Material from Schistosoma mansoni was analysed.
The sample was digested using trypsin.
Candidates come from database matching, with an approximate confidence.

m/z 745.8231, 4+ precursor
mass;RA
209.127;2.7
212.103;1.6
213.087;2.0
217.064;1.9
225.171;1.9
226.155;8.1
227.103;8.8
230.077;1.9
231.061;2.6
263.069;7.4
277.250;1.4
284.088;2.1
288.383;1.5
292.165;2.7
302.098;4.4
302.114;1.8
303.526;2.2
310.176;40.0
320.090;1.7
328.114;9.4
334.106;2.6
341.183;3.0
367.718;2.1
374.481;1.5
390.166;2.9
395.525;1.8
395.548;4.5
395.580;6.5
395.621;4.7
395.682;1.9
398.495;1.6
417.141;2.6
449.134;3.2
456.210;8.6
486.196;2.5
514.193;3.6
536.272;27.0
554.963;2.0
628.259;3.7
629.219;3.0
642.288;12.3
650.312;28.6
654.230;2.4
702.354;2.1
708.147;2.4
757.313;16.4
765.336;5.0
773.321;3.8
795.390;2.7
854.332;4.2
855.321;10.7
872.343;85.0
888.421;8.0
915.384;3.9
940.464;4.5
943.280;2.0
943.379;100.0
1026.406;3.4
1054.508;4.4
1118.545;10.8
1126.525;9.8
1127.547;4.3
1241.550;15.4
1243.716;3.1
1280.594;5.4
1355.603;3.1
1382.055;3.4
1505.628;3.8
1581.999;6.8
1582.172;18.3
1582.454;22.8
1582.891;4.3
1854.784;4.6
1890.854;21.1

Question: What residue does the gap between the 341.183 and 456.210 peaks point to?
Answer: The interval measures 115.027 and matches aspartate (D), residue mass 115.027.

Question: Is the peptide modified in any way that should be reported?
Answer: Yes, the peptide carries oxidation on M9.

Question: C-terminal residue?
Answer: The residue is lysine (K).

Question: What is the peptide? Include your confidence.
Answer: KPDDWDDAM(+15.99)DGEWERPQKDNPEYK [0.99]

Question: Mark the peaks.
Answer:
- 209.127: b2-NH3
- 212.103: internal NP
- 213.087: internal PD
- 226.155: b2
- 227.103: internal PE
- 230.077: internal DN
- 231.061: internal DD
- 263.069: internal M(+15.99)D
- 292.165: y2-H2O
- 302.098: internal DDA
- 302.114: internal DW
- 310.176: y2
- 320.090: internal M(+15.99)DG
- 328.114: internal PDD
- 334.106: internal DAM(+15.99)
- 341.183: b3
- 390.166: internal PEY
- 417.141: internal DDW
- 449.134: internal DDAM(+15.99)
- 456.210: b4
- 514.193: internal PDDW
- 536.272: y4
- 629.219: internal PDDWD
- 642.288: b5
- 650.312: y5
- 702.354: y11 2+
- 757.313: b6
- 765.336: y6
- 795.390: y12 2+
- 854.332: b7-H2O
- 855.321: b7-NH3
- 872.343: b7
- 888.421: y14 2+
- 915.384: a8
- 943.379: b8
- 1118.545: y9
- 1890.854: y15

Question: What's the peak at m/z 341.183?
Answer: The ion at m/z 341.183 is b3, corresponding to the first 3 residues (KPD), charge 1+.

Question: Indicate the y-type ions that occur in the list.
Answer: y2, y4, y5, y6, y9, y11, y12, y14 and y15.